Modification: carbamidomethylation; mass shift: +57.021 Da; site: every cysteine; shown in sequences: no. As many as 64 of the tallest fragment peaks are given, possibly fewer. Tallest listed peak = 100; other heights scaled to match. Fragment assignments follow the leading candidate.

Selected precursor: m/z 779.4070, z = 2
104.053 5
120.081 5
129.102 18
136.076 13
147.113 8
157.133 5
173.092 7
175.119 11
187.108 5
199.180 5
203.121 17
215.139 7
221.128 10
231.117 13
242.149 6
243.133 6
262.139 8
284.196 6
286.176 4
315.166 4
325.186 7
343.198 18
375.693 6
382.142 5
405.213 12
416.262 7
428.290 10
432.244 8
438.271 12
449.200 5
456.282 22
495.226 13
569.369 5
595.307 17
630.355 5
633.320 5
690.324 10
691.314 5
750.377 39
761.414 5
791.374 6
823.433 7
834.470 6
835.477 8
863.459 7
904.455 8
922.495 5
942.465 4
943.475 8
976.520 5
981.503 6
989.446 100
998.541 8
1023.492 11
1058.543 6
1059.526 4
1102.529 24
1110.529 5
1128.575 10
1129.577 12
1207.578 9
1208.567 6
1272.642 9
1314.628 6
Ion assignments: 175.12 is y(1) +R; 416.26 is y(4) +GLA; 989.45 is y(10); 495.23 is y(10)^2; 1102.53 is y(11) +I; 1272.64 is y(13) +GI; 173.09 is b(2) +TA; 286.18 is b(3) +L; 343.20 is b(4) +G; 456.28 is b(5) +I; 569.37 is b(6) +I; 325.19 is b(4)-18; 438.27 is b(5)-18; 428.29 is a(5); 242.15 is internal ALG; 284.20 is internal LGI
Candidate sequences: {"TALGIIPCGSGN[+0.9840]GLAR": "strong, 85%"}
Modifications: deamidation on N12
Chemical formula: C65H112N20O22S
Precursor error: +0.9 ppm
Intensity explained: 40%
Bonds covered: 7 of 15
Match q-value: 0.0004
Order not shown by the fragments: T1-A2, P7-N12, G13-A15

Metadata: Enzymatic digestion was performed using trypsin. Setup: Orbitrap Exploris 480, HCD.